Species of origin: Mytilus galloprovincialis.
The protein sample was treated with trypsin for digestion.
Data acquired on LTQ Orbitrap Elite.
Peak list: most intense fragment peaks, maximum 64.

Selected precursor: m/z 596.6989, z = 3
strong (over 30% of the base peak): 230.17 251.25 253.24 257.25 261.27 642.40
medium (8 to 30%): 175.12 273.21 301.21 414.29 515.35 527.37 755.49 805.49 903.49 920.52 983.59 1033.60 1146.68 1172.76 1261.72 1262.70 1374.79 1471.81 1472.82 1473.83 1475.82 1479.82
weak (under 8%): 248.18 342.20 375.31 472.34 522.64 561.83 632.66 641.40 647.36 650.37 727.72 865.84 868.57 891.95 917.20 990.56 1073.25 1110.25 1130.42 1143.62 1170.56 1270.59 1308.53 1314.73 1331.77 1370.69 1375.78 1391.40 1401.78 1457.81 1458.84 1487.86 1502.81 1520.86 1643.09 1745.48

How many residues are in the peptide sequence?
11 residues long.

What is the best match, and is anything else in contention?
(+229.16)-AILDLIDC(+57.02)IK(+229.16)R
Reliability: 99%

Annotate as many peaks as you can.
642.40: b4, 230.17: whole tag, 903.49: y5-NH3, 755.49: b5, 983.59: b7, 414.29: b2, 175.12: y1, 301.21: b1, 1033.60: y6, 1261.72: y8, 515.35: y2-NH3, 920.52: y5, 1374.79: y9, 805.49: y4, 527.37: b3, 273.21: a1, 1146.68: y7, 342.20: int(ILD), 868.57: b6, 1143.62: b8

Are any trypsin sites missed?
1 missed: after K10.

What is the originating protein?
Plastin-3 (MGAL_10B016256, A0A8B6C763), residues 543 to 553.

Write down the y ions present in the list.
y1, y4, y5, y6, y7, y8 and y9.